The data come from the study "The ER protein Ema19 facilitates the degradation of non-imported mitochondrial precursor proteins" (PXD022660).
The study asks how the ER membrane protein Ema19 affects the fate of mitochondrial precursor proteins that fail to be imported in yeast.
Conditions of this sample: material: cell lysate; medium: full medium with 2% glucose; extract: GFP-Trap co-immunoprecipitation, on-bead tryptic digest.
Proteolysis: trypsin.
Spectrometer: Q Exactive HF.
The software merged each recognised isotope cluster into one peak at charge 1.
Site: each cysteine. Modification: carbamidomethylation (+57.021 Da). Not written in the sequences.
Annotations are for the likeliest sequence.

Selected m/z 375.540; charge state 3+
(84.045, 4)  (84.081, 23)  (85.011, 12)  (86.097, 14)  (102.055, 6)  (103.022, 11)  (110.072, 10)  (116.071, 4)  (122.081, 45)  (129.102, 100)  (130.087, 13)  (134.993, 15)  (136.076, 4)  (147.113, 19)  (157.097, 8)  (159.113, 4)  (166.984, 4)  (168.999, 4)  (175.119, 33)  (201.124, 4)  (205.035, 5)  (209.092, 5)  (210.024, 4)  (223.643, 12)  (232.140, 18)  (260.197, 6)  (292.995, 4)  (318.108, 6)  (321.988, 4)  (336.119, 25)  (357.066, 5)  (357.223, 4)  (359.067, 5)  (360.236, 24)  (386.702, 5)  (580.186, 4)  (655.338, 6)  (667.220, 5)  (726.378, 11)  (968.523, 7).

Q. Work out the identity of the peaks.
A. 84.045 immonium E-H2O; 84.081 immonium K-NH3; 86.097 immonium L/I; 102.055 immonium E; 110.072 immonium H; 129.102 a_2+; 130.087 y_1-NH3+; 147.113 y_1+; 157.097 b_2+; 260.197 y_2+; 655.338 y_5+; 726.378 y_6+; 968.523 y_8+

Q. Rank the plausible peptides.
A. GVNKAHEELK (very strong, 99%)

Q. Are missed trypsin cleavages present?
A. Cleavage was missed after K4, for a total of 1.